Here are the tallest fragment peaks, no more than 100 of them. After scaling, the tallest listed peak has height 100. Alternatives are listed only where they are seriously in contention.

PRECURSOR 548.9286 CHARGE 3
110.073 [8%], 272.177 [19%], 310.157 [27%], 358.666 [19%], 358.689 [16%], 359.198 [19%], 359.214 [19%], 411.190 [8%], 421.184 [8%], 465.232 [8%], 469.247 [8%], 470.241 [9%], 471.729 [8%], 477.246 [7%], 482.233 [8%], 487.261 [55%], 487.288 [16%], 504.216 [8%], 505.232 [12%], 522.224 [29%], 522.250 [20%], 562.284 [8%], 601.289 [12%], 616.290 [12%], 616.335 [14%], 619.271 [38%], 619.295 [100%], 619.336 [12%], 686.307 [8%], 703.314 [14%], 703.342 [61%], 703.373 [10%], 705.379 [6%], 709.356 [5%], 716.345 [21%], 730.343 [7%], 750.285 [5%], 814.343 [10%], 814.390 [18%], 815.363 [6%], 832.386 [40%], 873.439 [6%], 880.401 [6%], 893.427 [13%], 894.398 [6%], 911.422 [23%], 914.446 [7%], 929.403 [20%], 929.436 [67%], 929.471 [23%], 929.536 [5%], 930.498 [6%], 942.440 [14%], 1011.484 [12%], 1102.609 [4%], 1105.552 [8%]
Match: TAHPDPPPESEQSPR
Match probability: 99%
Calculated monoisotopic mass: 1643.7540 Da
Precursor mass error: +6.1 ppm
Bond coverage: 10 of 14
Order not shown by the fragments: T1-H3, P4-D5, P14-R15
Peak annotations: y2 at 272.177; y3 at 359.198; y4 at 487.261; y5 at 616.290; y6 at 703.342; y7 at 832.386; y8 at 929.436; y8++ at 465.232; y10++ at 562.284; b3 at 310.157; b5 at 522.224; b6 at 619.295; b7 at 716.345; b7++ at 358.666; b9 at 942.440; b9++ at 471.729; y4-H2O at 469.247; y4-NH3 at 470.241; y6-NH3 at 686.307; y7-H2O at 814.390; y7-NH3 at 815.363; y8-H2O at 911.422; y9-NH3++ at 505.232; y10-H2O at 1105.552; b5-H2O at 504.216; b6-H2O at 601.289; b10-H2O at 1011.484; a9 at 914.446; internal PPES at 411.190; internal AHPD at 421.184; H immonium at 110.073

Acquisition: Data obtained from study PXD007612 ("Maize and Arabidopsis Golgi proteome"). The study covers Arabidopsis thaliana and Zea mays. The study compares the proteomes of ER and Golgi membranes isolated by flotation centrifugation from etiolated maize coleoptiles and young Arabidopsis leaves, focusing on cell wall synthesis enzymes. Maize Golgi membranes were further separated by free-flow electrophoresis into fractions to examine how the proteins are distributed across them. The proteins underwent trypsin digestion. Measurements were performed with TripleTOF 5600 as the instrument.